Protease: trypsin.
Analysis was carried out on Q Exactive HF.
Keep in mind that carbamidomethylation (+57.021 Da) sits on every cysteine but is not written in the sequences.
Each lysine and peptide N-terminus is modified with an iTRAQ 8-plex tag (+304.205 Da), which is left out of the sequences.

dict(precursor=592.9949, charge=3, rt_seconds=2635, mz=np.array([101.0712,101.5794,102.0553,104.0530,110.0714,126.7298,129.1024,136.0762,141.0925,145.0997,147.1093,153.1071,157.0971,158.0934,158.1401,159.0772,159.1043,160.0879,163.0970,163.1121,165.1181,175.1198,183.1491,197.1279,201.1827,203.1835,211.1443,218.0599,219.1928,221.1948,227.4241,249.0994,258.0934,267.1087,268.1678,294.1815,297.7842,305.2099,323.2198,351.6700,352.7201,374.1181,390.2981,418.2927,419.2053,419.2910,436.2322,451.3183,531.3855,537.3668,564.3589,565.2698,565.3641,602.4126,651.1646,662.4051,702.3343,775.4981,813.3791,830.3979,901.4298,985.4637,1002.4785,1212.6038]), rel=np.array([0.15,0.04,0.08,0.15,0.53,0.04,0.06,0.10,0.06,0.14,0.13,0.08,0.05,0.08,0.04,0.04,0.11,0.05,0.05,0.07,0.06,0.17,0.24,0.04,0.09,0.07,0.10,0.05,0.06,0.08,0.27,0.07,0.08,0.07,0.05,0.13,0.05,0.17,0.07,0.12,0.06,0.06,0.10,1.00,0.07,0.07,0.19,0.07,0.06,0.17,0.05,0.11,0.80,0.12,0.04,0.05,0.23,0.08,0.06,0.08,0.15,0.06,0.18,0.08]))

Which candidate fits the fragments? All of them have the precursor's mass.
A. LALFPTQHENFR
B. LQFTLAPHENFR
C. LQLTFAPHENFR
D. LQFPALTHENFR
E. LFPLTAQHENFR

Choice E, LFPLTAQHENFR. Ion types: b and y; matched: 8 for A, 6 for B, 6 for C, 6 for D and 13 for E.

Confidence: 0.99
Annotation:
- immonium Q, 101.0712
- immonium E, 102.0553
- immonium H, 110.0714
- y1-17, 158.0934
- y1, 175.1198
- int PL-28, 183.1491
- int PL, 211.1443
- int HE-18, 249.0994
- int HE, 267.1087
- y5(2+), 351.6700
- a1, 390.2981
- b1, 418.2927
- y3-17, 419.2053
- y3, 436.2322
- a2, 537.3668
- y4, 565.2698
- b2, 565.3641
- b3, 662.4051
- y5, 702.3343
- b4, 775.4981
- y6-17, 813.3791
- y6, 830.3979
- y7, 901.4298
- y8-17, 985.4637
- y8, 1002.4785
- y10, 1212.6038